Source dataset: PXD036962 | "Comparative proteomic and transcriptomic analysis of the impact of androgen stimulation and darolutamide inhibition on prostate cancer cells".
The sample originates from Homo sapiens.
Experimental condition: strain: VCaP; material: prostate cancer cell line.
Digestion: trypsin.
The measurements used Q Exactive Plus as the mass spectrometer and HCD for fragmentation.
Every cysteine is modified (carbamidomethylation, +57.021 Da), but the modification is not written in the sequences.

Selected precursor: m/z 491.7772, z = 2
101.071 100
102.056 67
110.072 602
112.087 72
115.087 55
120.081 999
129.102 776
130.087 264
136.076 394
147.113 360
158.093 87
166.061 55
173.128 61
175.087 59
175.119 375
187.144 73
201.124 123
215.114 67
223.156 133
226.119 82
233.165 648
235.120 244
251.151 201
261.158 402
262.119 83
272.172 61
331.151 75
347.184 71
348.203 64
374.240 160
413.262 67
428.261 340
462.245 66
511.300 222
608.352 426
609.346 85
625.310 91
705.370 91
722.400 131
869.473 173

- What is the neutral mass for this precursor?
  From (m/z − 1.00728) × 2 we get 981.540 Da.

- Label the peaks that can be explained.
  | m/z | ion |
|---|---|
| 147.113 | y1 +K |
| 374.240 | y3 +LN |
| 511.300 | y4 +H |
| 608.352 | y5 +P |
| 261.158 | b2 +IF |
| 722.400 | b6 |
| 129.102 | y1-H2O |
| 130.087 | y1-NH3 |
| 705.370 | b6-NH3 |
| 233.165 | a2 |
| 223.156 | internal HL-CO |
| 235.120 | internal PH |
| 251.151 | internal HL |
| 262.119 | internal FN |
| 348.203 | internal PHL |
| 462.245 | internal NPHL |
| 110.072 | Imm-H |
| 120.081 | Imm-F |

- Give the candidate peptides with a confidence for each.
  IFNPHLNK
Conf.: near certain
Also possible: none

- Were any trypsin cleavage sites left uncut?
  No missed cleavages.